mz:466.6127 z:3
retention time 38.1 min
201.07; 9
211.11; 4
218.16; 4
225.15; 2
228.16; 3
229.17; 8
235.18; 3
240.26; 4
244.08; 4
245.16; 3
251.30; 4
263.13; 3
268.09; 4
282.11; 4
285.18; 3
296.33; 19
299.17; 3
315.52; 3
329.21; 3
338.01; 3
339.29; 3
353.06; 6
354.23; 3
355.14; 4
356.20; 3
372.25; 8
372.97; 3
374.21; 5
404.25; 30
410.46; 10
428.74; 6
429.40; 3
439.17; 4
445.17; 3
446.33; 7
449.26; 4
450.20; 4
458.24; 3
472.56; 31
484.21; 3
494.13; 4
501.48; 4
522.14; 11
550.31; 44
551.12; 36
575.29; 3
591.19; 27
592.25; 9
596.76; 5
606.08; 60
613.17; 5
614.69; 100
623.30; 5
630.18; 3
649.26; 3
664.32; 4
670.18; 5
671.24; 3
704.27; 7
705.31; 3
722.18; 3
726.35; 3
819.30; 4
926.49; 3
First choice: AVQGVSLIEAVRR
Estimated confidence: 0.99
Other possibilities: n/a
Modified residues: none | Formula: C60H108N20O18 | Cleavages seen: 5 of 12 | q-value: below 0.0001 | Source protein: Thiamine-phosphate synthase (thiE, P39594) | Organism: Bacillus subtilis
Peaks accounted for: 372.25 = y6^2+, 472.56 = y8^2+, 522.14 = y9^2+, 550.31 = y10^2+, 614.69 = y11^2+, 299.17 = b3, 404.25 = y11-H2O^3+ or y11-NH3^3+

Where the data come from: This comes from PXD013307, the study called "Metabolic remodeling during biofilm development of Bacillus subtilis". In terms of species, the sample is from Bacillus subtilis subsp. subtilis NCIB 3610 = ATCC 6051 = DSM 10. Recorded for this sample: strain: NCIB 3610; material: pellicle biofilm cells; time: 32 h. Peptides were generated by digestion with trypsin. Note that fragmentation was by HCD. The fragment scans are low resolution (about ±0.5 m/z).